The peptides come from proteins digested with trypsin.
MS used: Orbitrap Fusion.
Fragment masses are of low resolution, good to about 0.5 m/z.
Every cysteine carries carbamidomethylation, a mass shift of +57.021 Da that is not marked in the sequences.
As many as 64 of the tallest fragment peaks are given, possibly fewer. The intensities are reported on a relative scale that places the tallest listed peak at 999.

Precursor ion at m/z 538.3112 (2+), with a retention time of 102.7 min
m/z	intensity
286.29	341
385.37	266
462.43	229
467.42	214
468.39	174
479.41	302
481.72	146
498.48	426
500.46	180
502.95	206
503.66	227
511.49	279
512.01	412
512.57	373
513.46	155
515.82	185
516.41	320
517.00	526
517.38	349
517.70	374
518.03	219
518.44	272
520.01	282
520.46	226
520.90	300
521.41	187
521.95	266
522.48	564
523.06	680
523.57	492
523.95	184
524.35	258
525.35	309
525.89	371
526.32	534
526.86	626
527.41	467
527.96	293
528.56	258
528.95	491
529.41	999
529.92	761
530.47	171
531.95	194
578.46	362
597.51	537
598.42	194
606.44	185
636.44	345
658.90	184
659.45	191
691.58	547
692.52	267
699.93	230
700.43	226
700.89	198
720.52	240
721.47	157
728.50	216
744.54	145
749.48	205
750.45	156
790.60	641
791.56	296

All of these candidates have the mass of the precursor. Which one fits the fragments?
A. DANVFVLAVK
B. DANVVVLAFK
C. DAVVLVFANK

Choice C (DAVVLVFANK). b and y ion matches: 1 for A, 1 for B and 9 for C.

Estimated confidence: 0.98
Explained peaks: 286.29 b3, 385.37 b4, 479.41 y4, 498.48 b5, 529.41 prec-H2O++, 578.46 y5, 597.51 b6, 598.42 b6 isotope, 691.58 y6, 692.52 y6 isotope, 744.54 b7, 790.60 y7, 791.56 y7 isotope